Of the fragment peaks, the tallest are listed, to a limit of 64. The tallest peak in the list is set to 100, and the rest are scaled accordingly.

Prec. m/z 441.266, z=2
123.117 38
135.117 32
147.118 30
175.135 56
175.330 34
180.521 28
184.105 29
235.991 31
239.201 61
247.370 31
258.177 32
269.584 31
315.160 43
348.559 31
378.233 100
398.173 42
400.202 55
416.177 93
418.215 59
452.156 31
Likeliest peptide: FRVTVFL
How sure: about even
Not ruled out: -
Assignments: y(3) = 378.233

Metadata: Protease for the digest: trypsin. Spectra from Q Exactive HF.